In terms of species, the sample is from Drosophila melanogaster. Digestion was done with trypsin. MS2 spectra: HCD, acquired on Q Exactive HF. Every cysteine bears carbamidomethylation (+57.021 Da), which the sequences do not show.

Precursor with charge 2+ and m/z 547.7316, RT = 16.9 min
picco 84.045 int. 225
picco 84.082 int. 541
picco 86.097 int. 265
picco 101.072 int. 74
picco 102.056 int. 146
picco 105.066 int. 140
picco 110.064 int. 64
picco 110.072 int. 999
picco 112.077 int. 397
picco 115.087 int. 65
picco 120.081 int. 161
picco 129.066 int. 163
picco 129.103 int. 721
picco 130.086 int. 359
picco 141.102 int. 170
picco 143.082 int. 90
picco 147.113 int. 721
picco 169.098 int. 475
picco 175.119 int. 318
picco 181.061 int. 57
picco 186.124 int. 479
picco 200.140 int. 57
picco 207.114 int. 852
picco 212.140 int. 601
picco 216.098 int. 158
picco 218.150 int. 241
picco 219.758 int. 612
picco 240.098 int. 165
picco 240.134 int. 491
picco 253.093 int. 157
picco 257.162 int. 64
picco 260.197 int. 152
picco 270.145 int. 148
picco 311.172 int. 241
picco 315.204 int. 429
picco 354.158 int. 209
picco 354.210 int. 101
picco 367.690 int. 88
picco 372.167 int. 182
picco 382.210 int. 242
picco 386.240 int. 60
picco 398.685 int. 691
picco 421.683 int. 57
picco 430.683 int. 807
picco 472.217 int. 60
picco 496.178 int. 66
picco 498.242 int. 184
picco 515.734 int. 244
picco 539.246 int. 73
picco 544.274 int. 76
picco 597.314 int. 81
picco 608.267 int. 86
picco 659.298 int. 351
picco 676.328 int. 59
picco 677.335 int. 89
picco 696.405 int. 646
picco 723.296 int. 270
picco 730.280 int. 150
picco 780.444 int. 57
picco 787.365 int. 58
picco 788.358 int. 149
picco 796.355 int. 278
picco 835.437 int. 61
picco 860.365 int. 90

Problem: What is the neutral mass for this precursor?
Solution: M = (m/z − 1.00728) × 2 = 1093.449 Da.

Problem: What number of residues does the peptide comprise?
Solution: Number of residues: 9.

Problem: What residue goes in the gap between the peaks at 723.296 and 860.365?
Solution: The gap is 137.069, which matches histidine (H), residue mass 137.059.

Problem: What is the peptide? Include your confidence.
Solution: SFHDNEM(+15.99)AK
Probability correct: 0.99

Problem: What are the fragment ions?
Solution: 147.113 is y1; 218.150 is y2; 608.267 is y5; 723.296 is y6; 860.365 is y7; 430.683 is y7 2+; 372.167 is b3; 730.280 is b6; 129.103 is y1-H2O; 130.086 is y1-NH3; 200.140 is y2-H2O; 544.274 is y5-CH4SO; 659.298 is y6-CH4SO; 796.355 is y7-CH4SO; 398.685 is y7-CH4SO 2+; 354.158 is b3-H2O; 207.114 is a2; 515.734 is prec-CH4SO 2+; 496.178 is int. HDNE; 84.045 is imm(E-H2O); 84.082 is imm(K-NH3); 102.056 is imm(E); 110.072 is imm(H); 120.081 is imm(F)

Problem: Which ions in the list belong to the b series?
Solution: b3 and b6.

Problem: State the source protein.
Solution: Probable cytochrome P450 28d1 (Cyp28d1, Q9VMT5), residues 102 to 110.